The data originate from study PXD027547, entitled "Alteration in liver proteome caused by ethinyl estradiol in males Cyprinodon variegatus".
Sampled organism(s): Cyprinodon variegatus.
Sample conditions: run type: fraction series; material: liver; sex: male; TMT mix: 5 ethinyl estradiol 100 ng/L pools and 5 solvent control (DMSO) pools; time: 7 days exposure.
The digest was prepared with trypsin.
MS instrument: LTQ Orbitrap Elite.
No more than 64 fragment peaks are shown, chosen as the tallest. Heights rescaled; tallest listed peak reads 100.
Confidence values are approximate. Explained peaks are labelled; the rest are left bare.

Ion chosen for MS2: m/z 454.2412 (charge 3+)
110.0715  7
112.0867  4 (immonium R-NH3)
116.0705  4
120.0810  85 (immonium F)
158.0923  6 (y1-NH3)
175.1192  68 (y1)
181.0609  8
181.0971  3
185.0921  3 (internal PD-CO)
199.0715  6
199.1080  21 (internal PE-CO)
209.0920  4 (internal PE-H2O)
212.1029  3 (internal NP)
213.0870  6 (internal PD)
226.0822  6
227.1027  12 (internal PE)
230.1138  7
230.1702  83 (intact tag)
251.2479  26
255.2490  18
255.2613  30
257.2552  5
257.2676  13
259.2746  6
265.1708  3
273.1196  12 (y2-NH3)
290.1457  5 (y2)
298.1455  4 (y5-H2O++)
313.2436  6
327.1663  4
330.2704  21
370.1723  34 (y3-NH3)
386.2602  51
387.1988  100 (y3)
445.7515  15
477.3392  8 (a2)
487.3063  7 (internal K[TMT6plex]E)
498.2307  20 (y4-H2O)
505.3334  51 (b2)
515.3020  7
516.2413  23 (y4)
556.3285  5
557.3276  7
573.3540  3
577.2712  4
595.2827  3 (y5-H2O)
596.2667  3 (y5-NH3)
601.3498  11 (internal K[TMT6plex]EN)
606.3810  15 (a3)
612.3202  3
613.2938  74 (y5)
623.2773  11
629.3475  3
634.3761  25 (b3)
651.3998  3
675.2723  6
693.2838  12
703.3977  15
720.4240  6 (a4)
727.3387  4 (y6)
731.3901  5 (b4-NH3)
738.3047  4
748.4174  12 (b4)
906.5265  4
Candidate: FK[TMT6plex]ENPEPDR [almost certain, 99%]
Molecular formula: C57[13C]4H94N15[15N]O19; Theoretical neutral mass: 1359.6986 Da; Mass error: +2.3 ppm; Intensity explained: 69%; Cleavages seen: 7 of 8; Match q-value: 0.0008; From protein: Flavin-containing monooxygenase (A0A3Q2FPE0); Location: 43-51; Species: Cyprinodon variegatus; Observed mass: 1359.702 Da; Order taken from the database: F1-K2